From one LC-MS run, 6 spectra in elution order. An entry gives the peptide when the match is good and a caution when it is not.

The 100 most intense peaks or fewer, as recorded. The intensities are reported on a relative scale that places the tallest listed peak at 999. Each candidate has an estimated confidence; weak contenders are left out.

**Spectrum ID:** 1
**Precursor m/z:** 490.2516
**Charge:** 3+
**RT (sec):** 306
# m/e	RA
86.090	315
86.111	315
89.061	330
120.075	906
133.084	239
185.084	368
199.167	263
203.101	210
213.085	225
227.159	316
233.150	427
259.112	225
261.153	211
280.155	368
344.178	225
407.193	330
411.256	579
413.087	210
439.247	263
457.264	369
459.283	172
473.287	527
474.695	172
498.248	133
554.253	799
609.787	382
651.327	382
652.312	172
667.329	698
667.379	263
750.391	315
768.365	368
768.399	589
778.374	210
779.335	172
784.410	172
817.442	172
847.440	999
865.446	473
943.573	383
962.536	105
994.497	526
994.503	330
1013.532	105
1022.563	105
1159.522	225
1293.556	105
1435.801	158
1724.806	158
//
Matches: {"ETLIFPTLFMEK": "uncertain, 45%", "ETLIFPTIFMEK": "uncertain, 45%"}
Mass alone cannot separate the I and L versions.
Measured neutral mass: 1467.733 Da
Interpreted peaks for the first candidate: {"203.101": "a2", "213.085": "b2-H2O", "344.178": "b3", "407.193": "y3", "439.247": "b4-H2O", "457.264": "b4", "498.248": "y8-NH3²⁺", "554.253": "y4", "750.391": "y6-H2O", "768.399": "y6", "784.410": "b7-H2O", "847.440": "y7-H2O", "865.446": "y7", "994.503": "y8-H2O"}

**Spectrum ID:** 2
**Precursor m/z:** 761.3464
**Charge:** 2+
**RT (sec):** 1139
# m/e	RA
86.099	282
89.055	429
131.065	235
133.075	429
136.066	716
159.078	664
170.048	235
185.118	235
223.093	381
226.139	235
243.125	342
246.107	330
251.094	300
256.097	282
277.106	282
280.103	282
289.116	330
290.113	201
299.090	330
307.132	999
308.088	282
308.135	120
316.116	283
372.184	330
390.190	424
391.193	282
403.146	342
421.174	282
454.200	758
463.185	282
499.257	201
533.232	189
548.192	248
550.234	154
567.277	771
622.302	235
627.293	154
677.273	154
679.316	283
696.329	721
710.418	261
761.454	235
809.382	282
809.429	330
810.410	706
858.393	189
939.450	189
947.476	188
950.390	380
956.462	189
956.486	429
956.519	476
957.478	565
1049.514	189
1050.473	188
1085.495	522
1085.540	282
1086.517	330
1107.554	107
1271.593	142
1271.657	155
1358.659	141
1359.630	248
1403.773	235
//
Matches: {"YSWEFIEIFC(cam)K": "secure, 99%"}
PTMs: carbamidomethylation on C10; Intensity explained: 16%; Measured neutral mass: 1520.678 Da
Interpreted peaks: {"86.099": "L/I immonium", "290.113": "y2-NH3", "627.293": "y9-H2O²⁺", "679.316": "y5-NH3", "696.329": "y5", "809.429": "y6", "939.450": "y7-NH3", "956.486": "y7", "1050.473": "b8-H2O", "1085.540": "y8", "1271.593": "y9", "1358.659": "y10"}

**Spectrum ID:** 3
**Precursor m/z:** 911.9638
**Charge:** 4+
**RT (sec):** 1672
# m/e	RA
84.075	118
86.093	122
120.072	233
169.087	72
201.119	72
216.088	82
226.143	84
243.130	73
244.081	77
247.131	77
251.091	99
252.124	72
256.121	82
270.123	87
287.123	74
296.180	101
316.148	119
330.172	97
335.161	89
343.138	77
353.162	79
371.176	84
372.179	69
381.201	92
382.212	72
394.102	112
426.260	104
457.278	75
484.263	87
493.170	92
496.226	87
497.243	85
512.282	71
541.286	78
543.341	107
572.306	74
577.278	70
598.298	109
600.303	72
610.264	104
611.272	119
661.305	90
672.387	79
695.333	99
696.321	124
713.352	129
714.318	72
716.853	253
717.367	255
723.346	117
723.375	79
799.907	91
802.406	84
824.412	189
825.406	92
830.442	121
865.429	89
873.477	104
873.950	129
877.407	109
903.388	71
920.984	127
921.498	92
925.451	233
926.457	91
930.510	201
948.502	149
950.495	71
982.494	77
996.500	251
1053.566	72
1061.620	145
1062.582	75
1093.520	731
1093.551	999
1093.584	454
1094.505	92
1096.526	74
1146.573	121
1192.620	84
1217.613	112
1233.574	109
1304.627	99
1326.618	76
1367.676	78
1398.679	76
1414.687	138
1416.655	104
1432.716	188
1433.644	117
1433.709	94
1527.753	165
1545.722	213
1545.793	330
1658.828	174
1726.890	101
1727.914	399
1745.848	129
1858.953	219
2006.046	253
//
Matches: {"KPSINKFDTDSQAIISLFVSSSSVPATTLNDYAK": "probable, 90%"}
PTMs: none; Intensity explained: 35%; Measured neutral mass: 3643.826 Da
Interpreted peaks: {"86.093": "L/I immonium", "716.853": "b13²⁺", "723.375": "y6", "824.412": "y7", "920.984": "b17-H2O²⁺", "921.498": "b17-NH3²⁺", "925.451": "y8", "926.457": "y8 M+1", "930.510": "b8", "950.495": "y18²⁺", "996.500": "y9", "1093.551": "y10", "1146.573": "b10", "1192.620": "y11", "1414.687": "b13-H2O", "1432.716": "b13", "1433.709": "b13 M+1", "1527.753": "b14-H2O", "1545.793": "b14", "1727.914": "b16-H2O", "1858.953": "b17", "2006.046": "b18"}

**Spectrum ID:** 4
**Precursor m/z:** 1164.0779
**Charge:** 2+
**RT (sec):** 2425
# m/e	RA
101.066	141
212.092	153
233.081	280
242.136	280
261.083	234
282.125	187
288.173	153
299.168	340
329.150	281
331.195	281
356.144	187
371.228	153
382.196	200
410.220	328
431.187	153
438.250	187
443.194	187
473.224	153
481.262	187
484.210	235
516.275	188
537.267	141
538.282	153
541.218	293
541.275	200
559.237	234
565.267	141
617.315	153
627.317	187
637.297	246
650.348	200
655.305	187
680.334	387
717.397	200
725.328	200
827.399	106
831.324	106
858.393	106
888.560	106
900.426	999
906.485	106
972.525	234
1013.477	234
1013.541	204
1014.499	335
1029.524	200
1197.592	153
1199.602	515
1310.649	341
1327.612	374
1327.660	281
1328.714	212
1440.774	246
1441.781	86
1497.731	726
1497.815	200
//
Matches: {"EMLQGLASGIQSVIGYGYEGVR": "uncertain, 60%"}
Measured neutral mass: 2326.141 Da
Interpreted peaks: {"299.168": "int. LQG", "655.305": "b6-NH3", "680.334": "y6", "900.426": "y8", "1197.592": "b12-H2O", "1199.602": "y11", "1327.660": "y12"}

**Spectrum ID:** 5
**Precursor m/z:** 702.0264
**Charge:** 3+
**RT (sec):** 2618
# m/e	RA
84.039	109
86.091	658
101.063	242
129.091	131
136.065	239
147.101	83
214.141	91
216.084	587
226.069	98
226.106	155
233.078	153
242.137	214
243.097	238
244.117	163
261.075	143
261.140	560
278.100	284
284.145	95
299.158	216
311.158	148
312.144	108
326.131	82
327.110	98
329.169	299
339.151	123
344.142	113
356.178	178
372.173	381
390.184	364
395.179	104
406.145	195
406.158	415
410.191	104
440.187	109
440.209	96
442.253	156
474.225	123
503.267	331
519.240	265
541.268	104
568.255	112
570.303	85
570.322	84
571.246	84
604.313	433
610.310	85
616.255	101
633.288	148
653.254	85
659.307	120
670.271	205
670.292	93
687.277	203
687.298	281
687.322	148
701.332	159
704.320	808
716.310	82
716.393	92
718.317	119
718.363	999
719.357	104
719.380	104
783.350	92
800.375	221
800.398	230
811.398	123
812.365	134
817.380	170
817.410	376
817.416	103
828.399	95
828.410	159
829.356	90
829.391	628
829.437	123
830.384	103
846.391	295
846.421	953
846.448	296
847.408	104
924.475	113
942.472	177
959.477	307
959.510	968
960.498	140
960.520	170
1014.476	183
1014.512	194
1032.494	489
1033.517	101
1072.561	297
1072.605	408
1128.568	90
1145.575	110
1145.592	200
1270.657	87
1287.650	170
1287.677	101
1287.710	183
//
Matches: {"YNQINAISQLLQNTLENK": "probable, 90%"}
PTMs: none; Intensity explained: 35%; Measured neutral mass: 2103.057 Da
Interpreted peaks: {"604.313": "y5", "616.255": "b5-NH3", "633.288": "b5", "687.298": "b6-NH3", "704.320": "b6", "718.363": "y6", "800.398": "b7-NH3", "817.416": "b7", "828.410": "y7-H2O", "829.391": "y7-NH3", "846.421": "y7", "942.472": "y8-NH3", "959.510": "y8", "960.520": "y8 M+1", "1014.512": "b9-H2O", "1032.494": "b9", "1072.605": "y9", "1128.568": "b10-NH3", "1145.592": "b10", "1270.657": "y11-NH3", "1287.677": "y11"}

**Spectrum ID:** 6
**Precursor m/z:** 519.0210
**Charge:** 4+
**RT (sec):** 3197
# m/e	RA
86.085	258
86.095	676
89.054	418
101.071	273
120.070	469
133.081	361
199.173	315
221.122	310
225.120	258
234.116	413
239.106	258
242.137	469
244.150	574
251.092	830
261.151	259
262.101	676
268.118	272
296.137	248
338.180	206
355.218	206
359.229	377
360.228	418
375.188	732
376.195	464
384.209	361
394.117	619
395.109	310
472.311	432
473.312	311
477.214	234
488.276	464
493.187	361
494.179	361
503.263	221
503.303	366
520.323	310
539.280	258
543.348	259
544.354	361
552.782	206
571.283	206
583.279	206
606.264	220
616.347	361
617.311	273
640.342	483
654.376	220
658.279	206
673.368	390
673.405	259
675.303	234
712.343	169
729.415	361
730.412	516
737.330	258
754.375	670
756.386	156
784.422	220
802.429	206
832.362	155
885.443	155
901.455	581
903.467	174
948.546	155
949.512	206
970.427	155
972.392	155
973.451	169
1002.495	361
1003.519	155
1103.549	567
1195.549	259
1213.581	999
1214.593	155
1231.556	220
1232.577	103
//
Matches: {"NFLLQILQTTFNTHASPK": "probable, 90%"}
PTMs: none; Intensity explained: 22%; Measured neutral mass: 2072.055 Da
Interpreted peaks: {"86.095": "L/I immonium", "101.071": "Q immonium", "296.137": "int. HAS", "616.347": "b5", "640.342": "y6", "754.375": "y7", "784.422": "y14-H2O²⁺", "901.455": "y8", "1002.495": "y9", "1103.549": "y10", "1213.581": "y11-H2O", "1214.593": "y11-H2O M+1"}

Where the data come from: Sample conditions: organism: Helicobacter pylori. Proteolysis was carried out with trypsin.